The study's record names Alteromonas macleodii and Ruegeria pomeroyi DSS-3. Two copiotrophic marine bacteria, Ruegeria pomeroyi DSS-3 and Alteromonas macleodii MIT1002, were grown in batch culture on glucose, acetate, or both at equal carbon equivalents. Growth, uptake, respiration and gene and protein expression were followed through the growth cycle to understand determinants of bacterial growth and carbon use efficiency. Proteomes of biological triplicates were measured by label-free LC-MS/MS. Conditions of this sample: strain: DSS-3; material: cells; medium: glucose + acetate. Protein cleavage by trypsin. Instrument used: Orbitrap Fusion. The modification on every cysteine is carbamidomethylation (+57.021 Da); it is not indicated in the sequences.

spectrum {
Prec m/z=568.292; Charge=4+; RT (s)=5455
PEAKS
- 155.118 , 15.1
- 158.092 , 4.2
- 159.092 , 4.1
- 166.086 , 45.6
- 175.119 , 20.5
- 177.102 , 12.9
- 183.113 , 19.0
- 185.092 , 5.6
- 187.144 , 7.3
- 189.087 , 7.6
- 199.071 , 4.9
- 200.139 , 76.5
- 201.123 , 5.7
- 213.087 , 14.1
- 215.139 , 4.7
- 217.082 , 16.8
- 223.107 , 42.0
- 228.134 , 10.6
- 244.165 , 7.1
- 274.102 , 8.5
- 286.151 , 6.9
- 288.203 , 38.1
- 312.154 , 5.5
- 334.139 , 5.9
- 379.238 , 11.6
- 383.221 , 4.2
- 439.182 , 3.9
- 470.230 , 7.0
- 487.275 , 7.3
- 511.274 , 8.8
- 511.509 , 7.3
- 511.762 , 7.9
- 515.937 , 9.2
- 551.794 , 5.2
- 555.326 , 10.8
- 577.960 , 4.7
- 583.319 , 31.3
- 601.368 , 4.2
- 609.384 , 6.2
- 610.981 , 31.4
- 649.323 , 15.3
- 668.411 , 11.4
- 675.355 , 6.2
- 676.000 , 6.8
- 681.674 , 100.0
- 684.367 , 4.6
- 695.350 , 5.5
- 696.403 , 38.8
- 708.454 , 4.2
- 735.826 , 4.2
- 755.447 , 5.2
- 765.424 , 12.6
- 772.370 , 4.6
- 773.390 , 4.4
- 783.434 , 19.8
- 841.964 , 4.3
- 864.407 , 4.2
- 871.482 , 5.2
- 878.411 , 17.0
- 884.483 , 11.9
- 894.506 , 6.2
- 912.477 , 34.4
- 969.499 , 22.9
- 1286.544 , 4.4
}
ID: NIPDVADRASEETDRALELR
Conf.: secure
Modifications: none; Calculated mass: 2269.1299 Da; Backbone bonds with an ion: 12 of 19; Organism: Ruegeria pomeroyi; Observed mass: 2269.139 Da; Residues the ladder does not order: N1-I2, A6-D7, A9-E11, T13-D14, A16-E18
What each peak is:
681.674 y18+++
200.139 a2+
288.203 y2+
610.981 y16+++
175.119 y1+
649.323 y17+++
379.238 y6++
228.134 b2+
515.937 y13+++
511.762 y18++++ iso1
511.509 y18++++
487.275 y8++
695.350 y12++
312.154 int(PDV)
551.794 y9++
577.960 y15+++
601.368 y5+
158.092 y1-NH3+